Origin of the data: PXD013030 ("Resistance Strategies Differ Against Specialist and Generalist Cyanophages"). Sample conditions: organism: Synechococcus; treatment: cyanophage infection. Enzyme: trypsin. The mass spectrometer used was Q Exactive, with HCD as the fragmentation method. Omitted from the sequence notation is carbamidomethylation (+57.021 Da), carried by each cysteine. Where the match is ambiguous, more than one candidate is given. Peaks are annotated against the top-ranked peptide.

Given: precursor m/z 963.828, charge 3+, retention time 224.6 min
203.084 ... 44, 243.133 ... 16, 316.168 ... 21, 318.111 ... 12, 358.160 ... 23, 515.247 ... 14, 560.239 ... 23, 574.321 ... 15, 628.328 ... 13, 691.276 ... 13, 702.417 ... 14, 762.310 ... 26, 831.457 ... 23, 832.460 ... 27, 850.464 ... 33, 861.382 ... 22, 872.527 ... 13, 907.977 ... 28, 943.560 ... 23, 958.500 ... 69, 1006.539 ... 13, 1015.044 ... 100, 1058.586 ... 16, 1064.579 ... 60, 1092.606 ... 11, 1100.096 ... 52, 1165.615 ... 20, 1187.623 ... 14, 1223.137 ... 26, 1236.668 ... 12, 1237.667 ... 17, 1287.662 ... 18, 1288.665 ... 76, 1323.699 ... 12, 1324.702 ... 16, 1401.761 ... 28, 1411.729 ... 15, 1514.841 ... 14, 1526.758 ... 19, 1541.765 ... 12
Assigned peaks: [(574.32, "y5"), (702.42, "y6"), (872.53, "y8"), (943.56, "y9"), (1058.59, "y10"), (1187.62, "y11"), (1288.67, "y12"), (1401.76, "y13"), (1514.84, "y14"), (850.46, "y16^2"), (907.98, "y17^2"), (958.50, "y18^2"), (1015.04, "y19^2"), (1064.58, "y20^2"), (1100.10, "y21^2"), (1165.62, "y22^2"), (1223.14, "y23^2"), (1287.66, "y24^2"), (203.08, "b2"), (316.17, "b3"), (560.24, "b5"), (691.28, "b6"), (762.31, "b7"), (861.38, "b8"), (1006.54, "y19-NH3^2"), (243.13, "int(LE)"), (318.11, "int(DMA)"), (358.16, "int(LED)")]
Potential peptides:
1. AMLEDMAVLTN[+0.9840]GQLITEDAGLKLENAK [firm]
Formula: C123H209N31O44S2
Monoisotopic mass: 2888.4511 Da
Matched intensity: 81%
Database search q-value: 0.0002